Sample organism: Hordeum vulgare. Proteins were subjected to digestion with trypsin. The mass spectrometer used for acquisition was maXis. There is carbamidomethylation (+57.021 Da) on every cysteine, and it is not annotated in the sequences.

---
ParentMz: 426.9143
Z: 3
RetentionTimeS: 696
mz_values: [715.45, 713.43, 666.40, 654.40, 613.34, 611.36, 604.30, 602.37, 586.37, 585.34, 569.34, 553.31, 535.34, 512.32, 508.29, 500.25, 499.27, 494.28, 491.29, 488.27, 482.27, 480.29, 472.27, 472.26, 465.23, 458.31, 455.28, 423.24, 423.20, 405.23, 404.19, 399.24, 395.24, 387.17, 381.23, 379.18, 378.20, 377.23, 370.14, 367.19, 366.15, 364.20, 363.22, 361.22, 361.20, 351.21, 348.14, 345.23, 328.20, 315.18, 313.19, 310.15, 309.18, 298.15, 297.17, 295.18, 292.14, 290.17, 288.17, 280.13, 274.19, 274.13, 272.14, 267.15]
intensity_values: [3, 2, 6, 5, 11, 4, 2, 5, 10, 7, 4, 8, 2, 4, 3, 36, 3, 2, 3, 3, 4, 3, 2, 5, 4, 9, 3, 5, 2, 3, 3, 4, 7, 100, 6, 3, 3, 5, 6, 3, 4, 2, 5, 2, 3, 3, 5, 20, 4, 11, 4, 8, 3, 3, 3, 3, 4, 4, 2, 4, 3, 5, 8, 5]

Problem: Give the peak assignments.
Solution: b2 272.14, internal-ATH-H2O 292.14, internal-ATH 310.15, b3-NH3 370.14, y3 381.23, b3 387.17, internal-LATH 423.24, y4 482.27, b4 500.25, y5 553.31, a5 585.34, b5 613.34, y6 666.40

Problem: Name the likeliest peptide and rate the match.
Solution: RDDIILATHPK, 0.99

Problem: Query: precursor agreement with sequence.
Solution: The expected m/z is 426.9103, making the error +9.3 ppm.